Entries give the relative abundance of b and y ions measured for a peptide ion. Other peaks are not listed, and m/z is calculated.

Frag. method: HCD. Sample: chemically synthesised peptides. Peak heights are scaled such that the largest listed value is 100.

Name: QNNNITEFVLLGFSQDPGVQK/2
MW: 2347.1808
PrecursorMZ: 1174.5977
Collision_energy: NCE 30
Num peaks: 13
243.109 7 b2
275.171 6 y2
471.195 7 b4
528.314 100 y5
584.279 8 b5
643.341 7 y6
858.432 10 y8
1005.500 3 y9
1062.521 37 y10
1288.690 16 y12
1387.758 7 y13
1534.826 7 y14
1764.917 3 y16

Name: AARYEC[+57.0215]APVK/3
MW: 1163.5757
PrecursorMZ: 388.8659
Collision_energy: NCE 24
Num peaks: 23
143.081 7 b2
147.113 25 y1
150.095 2 b3^2
172.121 11 y3^2
207.639 3 y4^2
246.181 8 y2
287.655 4 y5^2
296.148 10 b5^2
299.183 7 b3
343.234 70 y3
352.176 5 y6^2
376.163 19 b6^2
411.682 7 b7^2
414.271 30 y4
460.208 3 b8^2
462.246 7 b4
511.758 45 y8^2
547.277 100 y9^2
574.302 27 y5
591.289 27 b5
703.344 2 y6
751.319 24 b6
822.356 11 b7

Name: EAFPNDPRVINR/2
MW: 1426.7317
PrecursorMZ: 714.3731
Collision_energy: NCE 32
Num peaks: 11
175.119 5 y1
201.087 4 b2
377.738 100 y6^2
501.314 2 y4
540.799 6 y9^2
614.333 2 y10^2
649.852 6 y11^2
674.278 4 b6
754.468 15 y6
1080.591 1 y9
1253.627 1 b11

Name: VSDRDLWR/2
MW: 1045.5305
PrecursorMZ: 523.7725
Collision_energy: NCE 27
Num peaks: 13
175.119 52 y1
187.108 8 b2
302.135 1 b3
361.198 9 y2
373.209 100 y5^2
430.722 12 y6^2
436.717 5 b7^2
458.236 7 b4
474.282 77 y3
573.263 80 b5
589.309 13 y4
686.347 19 b6
872.426 45 b7

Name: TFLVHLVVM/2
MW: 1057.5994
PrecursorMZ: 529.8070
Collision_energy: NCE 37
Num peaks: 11
150.058 100 y1
249.123 89 b2
299.673 10 y5^2
356.213 6 b6^2
362.207 24 b3
461.279 12 y4
598.338 86 y5
697.407 9 y6
711.419 86 b6
810.491 34 y7
909.556 2 b8

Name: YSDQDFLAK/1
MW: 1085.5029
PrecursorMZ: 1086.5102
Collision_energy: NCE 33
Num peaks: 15
147.113 20 y1
218.150 46 y2
251.103 22 b2
331.234 49 y3
366.130 28 b3
478.302 93 y4
494.188 29 b4
593.329 38 y5
609.215 100 b5
721.388 37 y6
756.284 49 b6
836.415 16 y7
869.368 23 b7
923.447 15 y8
940.405 9 b8

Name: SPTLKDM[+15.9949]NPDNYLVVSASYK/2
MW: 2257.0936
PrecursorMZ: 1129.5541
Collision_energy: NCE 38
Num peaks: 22
147.113 46 y1
185.092 43 b2
286.140 63 b3
310.176 58 y2
397.208 58 y3
399.224 19 b4
468.245 37 y4
527.319 6 b5
555.277 100 y5
558.255 7 b10^2
615.277 13 b11^2
642.346 26 b6
654.346 62 y6
696.809 21 b12^2
753.414 35 y7
789.381 5 b7
866.498 18 y8
903.424 16 b8
1029.562 6 y9
1143.604 12 y10
1229.547 5 b11
1355.684 25 y12

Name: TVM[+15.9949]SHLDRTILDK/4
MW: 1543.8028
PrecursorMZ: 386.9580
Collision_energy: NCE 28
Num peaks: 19
147.113 30 y1
201.123 12 b2
262.140 11 y2
325.194 16 y8^3
370.880 13 y9^3
373.232 9 y6^2
375.224 7 y3
399.891 11 y10^3
430.745 11 y7^2
448.903 100 y11^3
481.926 66 y12^3
487.287 86 y8^2
555.817 26 y9^2
589.356 3 y5
599.333 60 y10^2
672.851 24 y11^2
745.457 1 y6
860.484 2 y7
973.568 4 y8

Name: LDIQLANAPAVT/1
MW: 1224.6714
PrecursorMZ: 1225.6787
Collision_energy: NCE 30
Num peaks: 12
219.134 9 y2
229.118 16 b2
290.171 4 y3
342.202 23 b3
387.224 66 y4
458.261 14 y5
470.261 71 b4
583.345 36 b5
654.382 27 b6
768.425 16 b7
839.462 100 b8
1106.620 3 b11

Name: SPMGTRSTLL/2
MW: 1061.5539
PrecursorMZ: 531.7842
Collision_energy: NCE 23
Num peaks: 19
132.102 26 y1
185.092 36 b2
245.186 20 y2
316.133 9 b3
373.154 7 b4
409.695 19 b8^2
433.266 2 y4
439.742 27 y8^2
466.237 87 b9^2
474.202 3 b5
488.268 100 y9^2
589.367 7 y5
630.303 5 b6
690.414 16 y6
717.335 5 b7
747.436 97 y7
818.383 39 b8
878.476 82 y8
931.467 43 b9

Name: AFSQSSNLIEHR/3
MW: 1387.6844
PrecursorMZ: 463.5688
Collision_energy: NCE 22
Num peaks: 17
219.113 13 b2
277.656 1 y4^2
306.145 2 b3
312.178 2 y2
434.203 1 b4
434.735 2 y7^2
441.220 9 y3
478.251 18 y8^2
542.281 10 y9^2
554.305 7 y4
585.797 100 y10^2
659.331 8 y11^2
667.389 1 y5
781.432 1 y6
835.394 2 b8
868.464 1 y7
955.496 3 y8

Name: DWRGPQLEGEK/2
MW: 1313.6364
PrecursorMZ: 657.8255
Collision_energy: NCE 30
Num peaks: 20
147.113 15 y1
276.155 3 y2
302.114 2 b2
333.177 21 y3
427.219 2 b7^2
458.215 5 b3
462.219 7 y4
491.741 1 b8^2
507.272 3 y9^2
515.236 2 b4
520.251 1 b9^2
575.304 4 y5
600.312 100 y10^2
740.347 7 b6
800.415 2 y7
853.432 6 b7
857.436 6 y8
982.474 12 b8
1039.496 6 b9
1168.538 8 b10

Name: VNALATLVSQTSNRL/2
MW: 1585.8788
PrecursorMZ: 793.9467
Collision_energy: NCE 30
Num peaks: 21
132.102 7 y1
214.119 54 b2
285.156 100 b3
288.203 3 y2
398.240 16 b4
402.246 5 y3
469.277 9 b5
489.278 14 y4
570.325 11 b6
590.326 21 y5
683.409 8 b7
718.384 18 y6
728.399 2 b14^2
782.477 4 b8
805.416 99 y7
904.485 93 y8
1017.569 42 y9
1118.616 74 y10
1189.654 71 y11
1302.738 18 y12
1373.775 9 y13